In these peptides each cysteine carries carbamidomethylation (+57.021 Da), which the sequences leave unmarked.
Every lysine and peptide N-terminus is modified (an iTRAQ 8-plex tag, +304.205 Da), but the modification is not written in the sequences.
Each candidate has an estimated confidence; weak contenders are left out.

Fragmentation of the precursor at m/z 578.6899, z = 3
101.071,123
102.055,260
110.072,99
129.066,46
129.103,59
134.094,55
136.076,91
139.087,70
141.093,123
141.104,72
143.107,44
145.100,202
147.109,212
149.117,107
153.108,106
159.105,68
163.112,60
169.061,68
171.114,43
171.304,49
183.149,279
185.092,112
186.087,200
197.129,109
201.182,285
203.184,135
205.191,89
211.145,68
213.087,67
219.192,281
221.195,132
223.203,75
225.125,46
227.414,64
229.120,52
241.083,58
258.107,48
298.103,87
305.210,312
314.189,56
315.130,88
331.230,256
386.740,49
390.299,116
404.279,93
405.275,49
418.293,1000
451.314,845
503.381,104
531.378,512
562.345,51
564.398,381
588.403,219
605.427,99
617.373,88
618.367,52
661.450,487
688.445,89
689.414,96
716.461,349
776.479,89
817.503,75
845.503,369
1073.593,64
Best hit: LLGQEIDPLK (confidence 0.99)
Mods: only the fixed ones; Error: -4.0 ppm; Explained intensity: 64%; Cleavages seen: 9 of 9; From protein: Kynurenine--oxoglutarate transaminase 1 (KYAT1, A0A8C2SJF4); Position in protein: 118-127; Taxon: Capra hircus; Stretches of unproven order: none
Explained peaks:
101.071,123 = Q immonium
102.055,260 = E immonium
110.072,99 = ?
129.066,46 = ?
129.103,59 = ?
134.094,55 = ?
136.076,91 = ?
139.087,70 = ?
141.093,123 = ?
141.104,72 = ?
143.107,44 = ?
145.100,202 = ?
147.109,212 = ?
149.117,107 = ?
153.108,106 = ?
159.105,68 = ?
163.112,60 = ?
169.061,68 = ?
171.114,43 = internal LG
171.304,49 = ?
183.149,279 = internal PL-CO
185.092,112 = internal DP-CO
186.087,200 = internal GQ
197.129,109 = ?
201.182,285 = ?
203.184,135 = ?
205.191,89 = ?
211.145,68 = internal PL
213.087,67 = internal DP
219.192,281 = ?
221.195,132 = ?
223.203,75 = ?
225.125,46 = ?
227.414,64 = ?
229.120,52 = ?
241.083,58 = ?
258.107,48 = internal QE
298.103,87 = ?
305.210,312 = cleaved tag
314.189,56 = ?
315.130,88 = internal GQE
331.230,256 = y3++
386.740,49 = ?
390.299,116 = a1
404.279,93 = ?
405.275,49 = ?
418.293,1000 = b1
451.314,845 = y1
503.381,104 = a2
531.378,512 = b2
562.345,51 = ?
564.398,381 = y2
588.403,219 = b3
605.427,99 = ?
617.373,88 = ?
618.367,52 = ?
661.450,487 = y3
688.445,89 = ?
689.414,96 = ?
716.461,349 = b4
776.479,89 = y4
817.503,75 = a5
845.503,369 = b5
1073.593,64 = b7

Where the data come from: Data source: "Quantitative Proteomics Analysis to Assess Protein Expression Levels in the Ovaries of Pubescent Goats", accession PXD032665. Organism: Capra hircus. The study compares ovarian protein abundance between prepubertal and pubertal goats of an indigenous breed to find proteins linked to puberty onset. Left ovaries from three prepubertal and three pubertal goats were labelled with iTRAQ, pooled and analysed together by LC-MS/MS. Recorded for this sample: strain: Anhui white goat; material: ovary; itraq mix: prepubertal and pubertal ovaries. Protein digestion was performed with trypsin. For these measurements the instrument was Q Exactive HF.